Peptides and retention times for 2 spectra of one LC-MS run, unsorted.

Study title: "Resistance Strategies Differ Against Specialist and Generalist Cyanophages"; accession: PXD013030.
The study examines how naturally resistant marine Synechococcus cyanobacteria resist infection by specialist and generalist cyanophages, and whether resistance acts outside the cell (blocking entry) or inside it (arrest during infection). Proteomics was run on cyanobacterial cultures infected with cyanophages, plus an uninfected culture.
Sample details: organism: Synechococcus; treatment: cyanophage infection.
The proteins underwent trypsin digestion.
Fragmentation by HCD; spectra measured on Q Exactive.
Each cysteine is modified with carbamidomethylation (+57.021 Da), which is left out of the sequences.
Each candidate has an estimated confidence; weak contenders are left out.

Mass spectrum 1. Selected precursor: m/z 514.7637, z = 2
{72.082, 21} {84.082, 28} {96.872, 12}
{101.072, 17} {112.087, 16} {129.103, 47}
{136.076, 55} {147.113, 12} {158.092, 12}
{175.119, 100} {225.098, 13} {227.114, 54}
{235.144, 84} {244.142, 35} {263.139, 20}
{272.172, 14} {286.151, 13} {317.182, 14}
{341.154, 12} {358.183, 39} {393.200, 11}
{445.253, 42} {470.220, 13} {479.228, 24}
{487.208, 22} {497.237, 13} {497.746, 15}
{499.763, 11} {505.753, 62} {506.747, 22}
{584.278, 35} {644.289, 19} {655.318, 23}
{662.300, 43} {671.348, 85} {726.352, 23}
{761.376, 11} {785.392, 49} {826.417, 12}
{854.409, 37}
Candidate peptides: {"SRNPEAAQR": 0.99}
Peak labels: imm. Q 101.072, imm. R-17 112.087, y(1)-17 158.092, y(1) 175.119, b(2)-17 227.114, b(2) 244.142, y(2)-17 286.151, b(3)-17 341.154, b(3) 358.183, y(7)^2+ 393.200, y(4) 445.253, internal PEAAQ 497.237, p-18^2+ 505.753, b(5) 584.278, b(6) 655.318, y(6) 671.348, b(7) 726.352, y(7) 785.392, a(8) 826.417, b(8) 854.409
Recorded at 43.1 min

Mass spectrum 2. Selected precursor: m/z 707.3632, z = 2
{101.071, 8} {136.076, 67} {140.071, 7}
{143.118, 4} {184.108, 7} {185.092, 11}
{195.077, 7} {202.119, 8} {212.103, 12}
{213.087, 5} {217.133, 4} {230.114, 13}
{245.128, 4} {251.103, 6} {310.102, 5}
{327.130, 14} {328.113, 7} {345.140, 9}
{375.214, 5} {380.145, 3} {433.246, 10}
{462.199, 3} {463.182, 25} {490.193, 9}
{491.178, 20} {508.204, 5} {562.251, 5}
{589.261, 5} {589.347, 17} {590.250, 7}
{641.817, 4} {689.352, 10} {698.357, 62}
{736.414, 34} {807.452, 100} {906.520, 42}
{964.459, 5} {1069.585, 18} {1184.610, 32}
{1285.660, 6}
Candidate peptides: {"QTDYVAFRPFGI": 0.99}
Peak labels: a(1) 101.071, imm. Y 136.076, a(2) 202.119, b(2)-18 212.103, b(2)-17 213.087, internal PF-28 217.133, b(2) 230.114, internal PF 245.128, b(3)-18 327.130, b(3)-17 328.113, b(3) 345.140, internal AFR 375.214, internal TDY 380.145, y(4) 433.246, b(4)-18 490.193, b(4)-17 491.178, b(4) 508.204, b(5)-18 589.261, y(5) 589.347, b(5)-17 590.250, b(11)^2+ 641.817, p-18^2+ 698.357, y(6) 736.414, y(7) 807.452, y(8) 906.520, b(8)-17 964.459, y(9) 1069.585, y(10) 1184.610, y(11) 1285.660
Recorded at 197.9 min